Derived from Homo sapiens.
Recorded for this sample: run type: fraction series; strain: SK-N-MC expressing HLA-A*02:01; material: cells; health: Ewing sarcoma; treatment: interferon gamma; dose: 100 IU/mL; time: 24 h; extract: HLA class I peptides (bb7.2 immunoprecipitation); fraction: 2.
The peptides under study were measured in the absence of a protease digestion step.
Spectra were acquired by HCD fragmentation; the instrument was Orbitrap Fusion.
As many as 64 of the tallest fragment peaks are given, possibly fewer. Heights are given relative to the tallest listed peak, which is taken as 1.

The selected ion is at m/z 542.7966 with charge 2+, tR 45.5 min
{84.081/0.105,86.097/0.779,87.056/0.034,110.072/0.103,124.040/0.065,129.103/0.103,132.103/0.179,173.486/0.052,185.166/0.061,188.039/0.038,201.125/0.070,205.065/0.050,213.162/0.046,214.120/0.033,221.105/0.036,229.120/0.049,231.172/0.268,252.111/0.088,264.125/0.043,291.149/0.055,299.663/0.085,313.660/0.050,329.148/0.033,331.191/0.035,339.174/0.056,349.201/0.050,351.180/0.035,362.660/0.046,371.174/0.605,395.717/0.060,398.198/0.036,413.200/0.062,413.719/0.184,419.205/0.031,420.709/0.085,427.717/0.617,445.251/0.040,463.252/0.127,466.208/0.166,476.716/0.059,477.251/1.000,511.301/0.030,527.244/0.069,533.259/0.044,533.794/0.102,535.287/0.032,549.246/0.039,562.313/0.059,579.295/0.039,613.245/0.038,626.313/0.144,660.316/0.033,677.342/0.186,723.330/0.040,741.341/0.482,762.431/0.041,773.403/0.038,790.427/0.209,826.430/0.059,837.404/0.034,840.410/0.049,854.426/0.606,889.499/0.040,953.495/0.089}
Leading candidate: KM[+15.9949]HNVDIVL
Chance of being right: 99%
Modifications: oxidation on M2
Precursor error: +3.7 ppm
Bond coverage: 6 of 8
Source protein: Abnormal spindle-like microcephaly-associated protein (ASPM, Q8IZT6)
Protein positions: 1005-1013
Taxon: Homo sapiens
Peak annotations: imm K-NH3 84.08, imm L/I 86.10, imm N 87.06, imm H 110.07, y1 132.10, internal DI-CO 201.13, y2-H2O 213.16, internal NV 214.12, internal DI 229.12, y2 231.17, internal HN 252.11, b4^2 264.13, b5^2 313.66, internal NVD 329.15, b3-CH4SO 349.20, internal HNV 351.18, b6-NH3^2 362.66, b6^2 371.17, b3 413.20, b7-NH3^2 419.21, b7^2 427.72, internal HNVD 466.21, b8^2 477.25, b4 527.24, precursor-H2O^2 533.79, b5-CH4SO 562.31, b5 626.31, b6-CH4SO 677.34, b6-H2O 723.33, b6 741.34, b7-CH4SO 790.43, a7 826.43, b7-NH3 837.40, b7 854.43, b8-CH4SO 889.50, b8 953.50